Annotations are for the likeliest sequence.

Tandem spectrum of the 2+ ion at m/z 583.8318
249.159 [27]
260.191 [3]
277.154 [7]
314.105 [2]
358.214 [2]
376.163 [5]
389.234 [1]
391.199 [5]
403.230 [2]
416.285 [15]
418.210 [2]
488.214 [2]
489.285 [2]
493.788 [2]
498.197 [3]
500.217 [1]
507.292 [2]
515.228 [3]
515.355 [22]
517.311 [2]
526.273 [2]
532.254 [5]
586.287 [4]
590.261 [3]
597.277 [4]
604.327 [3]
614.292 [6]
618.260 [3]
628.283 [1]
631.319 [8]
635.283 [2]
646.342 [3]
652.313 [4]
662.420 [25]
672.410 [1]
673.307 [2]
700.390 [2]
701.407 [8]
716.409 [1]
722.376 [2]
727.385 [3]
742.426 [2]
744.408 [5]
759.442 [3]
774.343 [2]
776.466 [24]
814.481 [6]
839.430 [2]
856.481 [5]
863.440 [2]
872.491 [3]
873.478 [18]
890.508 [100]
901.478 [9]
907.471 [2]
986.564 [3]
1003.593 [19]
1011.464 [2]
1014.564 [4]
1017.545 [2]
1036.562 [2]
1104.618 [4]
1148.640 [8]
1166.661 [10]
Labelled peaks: 249.16 -> a2, 277.15 -> b2, 376.16 -> int NNF, 391.20 -> b3, 416.29 -> y4, 418.21 -> int NFVG, 488.21 -> b4-17, 493.79 -> y9-17^2+, 515.36 -> y5, 635.28 -> b5-17, 652.31 -> b5, 662.42 -> y6, 759.44 -> y7-17, 776.47 -> y7, 873.48 -> y8-17, 890.51 -> y8, 907.47 -> b8, 986.56 -> y9-17, 1003.59 -> y9, 1166.66 -> precursor
Top candidate: YINNFVGVLK (99%)
Modifications: none; Matched intensity: 68%; Backbone bonds with an ion: 7 of 9; Measured neutral mass: 1165.649 Da; Order taken from the database: G7-V8, L9-K10

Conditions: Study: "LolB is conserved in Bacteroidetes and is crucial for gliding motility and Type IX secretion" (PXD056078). Species of origin: Flavobacterium johnsoniae. The digesting enzyme was trypsin. MS used: timsTOF Pro.